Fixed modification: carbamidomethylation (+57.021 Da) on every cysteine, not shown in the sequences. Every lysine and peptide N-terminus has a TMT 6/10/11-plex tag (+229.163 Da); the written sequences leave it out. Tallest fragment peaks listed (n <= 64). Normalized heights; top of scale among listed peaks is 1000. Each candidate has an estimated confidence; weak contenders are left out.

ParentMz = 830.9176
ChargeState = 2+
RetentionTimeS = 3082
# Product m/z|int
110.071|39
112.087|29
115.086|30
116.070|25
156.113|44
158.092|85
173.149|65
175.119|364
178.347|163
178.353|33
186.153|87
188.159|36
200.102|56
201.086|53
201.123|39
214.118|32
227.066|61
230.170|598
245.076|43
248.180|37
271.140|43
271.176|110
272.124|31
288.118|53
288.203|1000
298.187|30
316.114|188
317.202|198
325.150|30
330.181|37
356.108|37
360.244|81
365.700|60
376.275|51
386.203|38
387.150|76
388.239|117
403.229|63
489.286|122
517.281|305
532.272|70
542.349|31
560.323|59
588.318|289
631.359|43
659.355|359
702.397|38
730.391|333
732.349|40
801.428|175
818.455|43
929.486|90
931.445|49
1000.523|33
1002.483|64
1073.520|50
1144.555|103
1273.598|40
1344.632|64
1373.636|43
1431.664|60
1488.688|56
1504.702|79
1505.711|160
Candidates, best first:
* SAEAAAAQAEEDLR - 0.99
Mods: only the fixed ones | Formula: C65[13C]4H114N19[15N]O27 | Error: -3.6 ppm | Matched intensity: 77% | Cleavages seen: 13 of 13 | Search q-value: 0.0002 | Protein's organism: Homo sapiens | Precursor neutral mass: 1659.821 Da | Order not fixed by the main ion series: none
Assignments:
- Imm-R-NH3, 112.087
- y1-NH3+, 158.092
- y1+, 175.119
- AQ internal, 200.102
- AE internal, 201.086
- AAA internal, 214.118
- ED-H2O internal, 227.066
- tag ion, 230.170
- ED internal, 245.076
- AAQ internal, 271.140
- y2-NH3+, 271.176
- AEA internal, 272.124
- y2+, 288.203
- b1+, 317.202
- a2+, 360.244
- y3-NH3+, 386.203
- b2+, 388.239
- y3+, 403.229
- a3+, 489.286
- b3+, 517.281
- y4+, 532.272
- a4+, 560.323
- b4+, 588.318
- a5+, 631.359
- b5+, 659.355
- a6+, 702.397
- b6+, 730.391
- y6+, 732.349
- b7+, 801.428
- b8+, 929.486
- y8+, 931.445
- b9+, 1000.523
- y9+, 1002.483
- y10+, 1073.520
- y11+, 1144.555
- y12+, 1273.598
- y13+, 1344.632
- b12+, 1373.636

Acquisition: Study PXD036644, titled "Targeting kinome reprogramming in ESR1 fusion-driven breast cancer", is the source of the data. The study covers Homo sapiens and Mus musculus. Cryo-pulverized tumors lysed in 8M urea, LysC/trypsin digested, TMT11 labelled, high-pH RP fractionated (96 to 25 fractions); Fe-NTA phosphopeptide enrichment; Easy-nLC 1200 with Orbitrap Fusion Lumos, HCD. The sample: material: patient-derived xenograft tumor; clinical group: ER-positive breast cancer; fraction: 04. The proteins were cleaved with trypsin. Note that fragmentation was by HCD.